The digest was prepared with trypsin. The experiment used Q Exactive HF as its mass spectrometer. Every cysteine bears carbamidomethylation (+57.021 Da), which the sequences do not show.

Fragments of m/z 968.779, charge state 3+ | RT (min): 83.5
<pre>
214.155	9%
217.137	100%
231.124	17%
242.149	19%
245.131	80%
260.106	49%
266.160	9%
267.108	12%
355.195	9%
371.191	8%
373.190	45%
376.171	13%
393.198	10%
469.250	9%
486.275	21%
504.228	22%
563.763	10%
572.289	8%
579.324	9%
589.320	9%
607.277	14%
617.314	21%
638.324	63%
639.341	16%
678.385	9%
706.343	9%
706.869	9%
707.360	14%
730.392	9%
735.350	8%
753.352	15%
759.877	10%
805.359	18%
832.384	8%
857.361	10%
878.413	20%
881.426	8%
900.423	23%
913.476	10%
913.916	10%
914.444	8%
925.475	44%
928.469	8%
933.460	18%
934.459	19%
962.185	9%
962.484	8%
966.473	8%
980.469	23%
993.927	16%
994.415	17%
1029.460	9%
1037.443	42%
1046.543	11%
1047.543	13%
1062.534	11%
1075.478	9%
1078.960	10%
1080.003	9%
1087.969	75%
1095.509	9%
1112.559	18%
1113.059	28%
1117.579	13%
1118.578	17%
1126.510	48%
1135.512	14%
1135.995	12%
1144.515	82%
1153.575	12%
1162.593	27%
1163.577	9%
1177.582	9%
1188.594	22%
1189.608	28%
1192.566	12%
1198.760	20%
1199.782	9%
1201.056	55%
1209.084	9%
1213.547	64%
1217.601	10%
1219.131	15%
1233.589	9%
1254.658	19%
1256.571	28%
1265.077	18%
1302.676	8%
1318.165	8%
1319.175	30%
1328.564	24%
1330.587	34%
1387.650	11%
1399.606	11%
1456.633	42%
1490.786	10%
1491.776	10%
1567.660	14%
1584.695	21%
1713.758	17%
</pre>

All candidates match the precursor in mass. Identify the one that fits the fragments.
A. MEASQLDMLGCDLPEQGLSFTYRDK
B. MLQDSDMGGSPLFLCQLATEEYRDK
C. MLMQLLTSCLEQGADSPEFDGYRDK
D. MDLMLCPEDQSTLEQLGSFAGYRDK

C, sequence MLMQLLTSCLEQGADSPEFDGYRDK. Count of matched b and y ions: 0 for A, 3 for B, 27 for C and 1 for D.

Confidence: confident
Ions assigned:
217.137	a2
1144.515	y20++
245.131	b2
1087.969	y19++
1213.547	y10
638.324	y5
1201.056	y21++
260.106	internal MQ
1126.510	y9
373.190	internal LMQ
1456.633	y13
1037.443	y18++
1330.587	y23++
1256.571	y22-NH3++
1328.564	y11
900.423	y7
504.228	b4
617.314	b5
486.275	internal LMQL
1584.695	y14
242.149	internal QL
1265.077	y22++
1713.758	y15
993.927	y17++
753.352	y6
607.277	y10++
1567.660	y14-NH3
1135.512	y20-H2O++
376.171	b3
1135.995	y20-NH3++
1399.606	y12
913.916	y16++
1078.960	y19-H2O++
563.763	y9++
857.361	y15++
589.320	a5
730.392	b6
1029.460	y8
214.155	internal QL-CO
371.191	internal LEQ
735.350	y6-H2O
Likely co-fragmented peptide: KHEALVSDLEAFASTIAALKEQAAACR, 3+, precursor 967.51. Ions: b2 266.160, b5 579.324, y7 805.359, y8 933.460, y9 1046.543, y10 1117.579